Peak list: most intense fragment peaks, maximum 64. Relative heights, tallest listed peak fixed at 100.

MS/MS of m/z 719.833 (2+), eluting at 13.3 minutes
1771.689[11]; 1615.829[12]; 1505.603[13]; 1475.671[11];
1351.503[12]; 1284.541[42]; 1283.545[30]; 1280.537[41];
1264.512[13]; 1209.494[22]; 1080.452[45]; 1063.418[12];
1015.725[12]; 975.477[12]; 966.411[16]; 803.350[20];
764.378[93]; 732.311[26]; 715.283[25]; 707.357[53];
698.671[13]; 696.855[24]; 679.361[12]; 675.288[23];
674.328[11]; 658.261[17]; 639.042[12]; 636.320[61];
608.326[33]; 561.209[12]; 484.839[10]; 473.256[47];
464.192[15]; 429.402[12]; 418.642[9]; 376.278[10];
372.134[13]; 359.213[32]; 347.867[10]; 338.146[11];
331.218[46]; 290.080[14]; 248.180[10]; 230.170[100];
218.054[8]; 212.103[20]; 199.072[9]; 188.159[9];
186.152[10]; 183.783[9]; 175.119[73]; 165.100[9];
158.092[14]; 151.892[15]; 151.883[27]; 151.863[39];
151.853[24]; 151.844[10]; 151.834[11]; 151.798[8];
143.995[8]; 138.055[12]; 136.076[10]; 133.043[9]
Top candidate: [TMT6plex]-ENYAGPNC[Carbamidomethyl]ER
Certainty: 99%
Modifications: a TMT 6/10/11-plex tag on the N-terminus and carbamidomethylation on C8
Formula: C56[13C]4H92N17[15N]O21S
Calculated monoisotopic mass: 1437.6510 Da
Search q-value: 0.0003
Precursor neutral mass: 1437.651 Da
Peak labels: y1 = 175.119; y3 = 464.192; y5 = 675.288; y5++ = 338.146; y6 = 732.311; y7 = 803.350; y8 = 966.411; y9 = 1080.452; b1 = 359.213; b2 = 473.256; b3 = 636.320; b4 = 707.357; b5 = 764.378; b7 = 975.477; y1-NH3 = 158.092; y4-NH3 = 561.209; y5-NH3 = 658.261; y6-NH3 = 715.283; y9-NH3 = 1063.418; a1 = 331.218; a3 = 608.326; a4 = 679.361; internal-PN = 212.103; internal-C[Carbamidomethyl]E = 290.080; internal-PNC[Carbamidomethyl] = 372.134; immonium C(cam) = 133.043; immonium Y = 136.076; intact tag = 230.170

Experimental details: Organism of origin: Rattus norvegicus. Sample details: material: whole brain. The protease here was trypsin. The instrument was Orbitrap Fusion, and the fragmentation method was HCD.